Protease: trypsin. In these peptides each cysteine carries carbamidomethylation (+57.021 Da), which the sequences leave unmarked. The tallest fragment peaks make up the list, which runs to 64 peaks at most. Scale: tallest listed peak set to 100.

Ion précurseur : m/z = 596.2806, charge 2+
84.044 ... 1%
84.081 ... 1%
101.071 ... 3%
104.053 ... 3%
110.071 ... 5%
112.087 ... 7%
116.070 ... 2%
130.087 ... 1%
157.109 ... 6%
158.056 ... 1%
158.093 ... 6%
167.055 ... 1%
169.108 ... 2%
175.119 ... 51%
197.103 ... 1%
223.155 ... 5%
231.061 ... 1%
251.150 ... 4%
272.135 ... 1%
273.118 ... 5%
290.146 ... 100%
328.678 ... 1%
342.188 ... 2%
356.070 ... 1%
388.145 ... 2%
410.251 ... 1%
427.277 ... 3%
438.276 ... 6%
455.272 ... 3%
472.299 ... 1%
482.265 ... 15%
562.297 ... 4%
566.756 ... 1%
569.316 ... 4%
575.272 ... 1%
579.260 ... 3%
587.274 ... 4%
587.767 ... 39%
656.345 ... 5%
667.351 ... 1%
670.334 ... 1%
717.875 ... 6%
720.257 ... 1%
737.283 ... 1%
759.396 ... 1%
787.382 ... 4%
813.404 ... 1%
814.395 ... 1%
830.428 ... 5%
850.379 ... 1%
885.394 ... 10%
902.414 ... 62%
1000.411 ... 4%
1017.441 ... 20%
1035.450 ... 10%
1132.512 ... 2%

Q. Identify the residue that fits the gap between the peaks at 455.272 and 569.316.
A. The two peaks differ by 114.044; this matches asparagine (N), residue mass 114.043.

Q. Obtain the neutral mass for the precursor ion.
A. A neutral mass of 1190.547 Da follows from (m/z − 1.00728) × 2.

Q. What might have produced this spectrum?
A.
1) RGQINSMDDR | 99%

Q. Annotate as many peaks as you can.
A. 84.044 immonium Q-NH3; 101.071 immonium Q; 104.053 immonium M; 112.087 immonium R-NH3; 157.109 y1-H2O; 158.093 y1-NH3; 175.119 y1; 197.103 b2-NH3; 231.061 int. DD; 272.135 y2-H2O; 273.118 y2-NH3; 290.146 y2; 328.678 b6++; 342.188 b3; 388.145 y3-NH3; 427.277 a4; 455.272 b4; 569.316 b5; 587.274 precursor-H2O++; 587.767 precursor-NH3++; 656.345 b6; 720.257 y6-NH3; 737.283 y6; 759.396 a7; 787.382 b7; 850.379 y7; 885.394 b8-NH3; 902.414 b8; 1000.411 b9-NH3; 1017.441 b9; 1035.450 y9

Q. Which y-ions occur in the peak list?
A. y1, y2, y6, y7 and y9.

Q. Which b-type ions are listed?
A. b3, b4, b5, b6, b7, b8 and b9.

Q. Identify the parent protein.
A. Elongation factor G (fusA, P56002, Helicobacter pylori), residues 627 to 636.